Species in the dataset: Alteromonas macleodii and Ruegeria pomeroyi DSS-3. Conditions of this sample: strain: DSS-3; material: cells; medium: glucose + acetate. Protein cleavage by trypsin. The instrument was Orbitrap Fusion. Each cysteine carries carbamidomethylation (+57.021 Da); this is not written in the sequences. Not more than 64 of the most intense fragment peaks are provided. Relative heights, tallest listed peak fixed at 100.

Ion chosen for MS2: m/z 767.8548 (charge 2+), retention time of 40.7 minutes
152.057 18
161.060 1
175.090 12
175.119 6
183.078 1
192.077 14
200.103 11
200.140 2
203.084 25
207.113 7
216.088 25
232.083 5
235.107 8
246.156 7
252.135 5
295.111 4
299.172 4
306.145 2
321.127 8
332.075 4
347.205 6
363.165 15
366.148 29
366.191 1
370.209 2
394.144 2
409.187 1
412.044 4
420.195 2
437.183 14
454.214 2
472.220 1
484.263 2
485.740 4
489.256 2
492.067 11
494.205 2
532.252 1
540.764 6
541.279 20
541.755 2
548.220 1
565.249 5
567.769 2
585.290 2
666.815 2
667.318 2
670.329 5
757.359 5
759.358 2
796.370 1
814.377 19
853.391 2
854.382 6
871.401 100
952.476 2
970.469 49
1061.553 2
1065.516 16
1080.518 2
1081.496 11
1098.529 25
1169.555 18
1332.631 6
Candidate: AMYAQVGGSEGHTAR
Assignment confidence: 99%
Modifications: none | Monoisotopic mass: 1533.6994 Da | Precursor error: -2.9 ppm | Intensity explained: 76% | Backbone bonds with an ion: 13 of 14 | Taxon: Ruegeria pomeroyi | Order not fixed by the main ion series: A1-M2
Labelled peaks:
m/z 175.119: y1
m/z 246.156: y2
m/z 347.205: y3
m/z 484.263: y4
m/z 541.279: y5
m/z 670.329: y6
m/z 757.359: y7
m/z 814.377: y8
m/z 871.401: y9
m/z 970.469: y10
m/z 485.740: y10^2
m/z 1098.529: y11
m/z 1169.555: y12
m/z 585.290: y12^2
m/z 1332.631: y13
m/z 666.815: y13^2
m/z 203.084: b2
m/z 366.148: b3
m/z 437.183: b4
m/z 565.249: b5
m/z 796.370: y8-H2O
m/z 853.391: y9-H2O
m/z 854.382: y9-NH3
m/z 1080.518: y11-H2O
m/z 1081.496: y11-NH3
m/z 540.764: y11-H2O^2
m/z 548.220: b5-NH3
m/z 175.090: a2
m/z 200.103: int AQ
m/z 207.113: int YA-CO
m/z 235.107: int YA
m/z 295.111: int MY
m/z 299.172: int AQV
m/z 363.165: int YAQ
m/z 494.205: int MYAQ
m/z 667.318: y13^2+i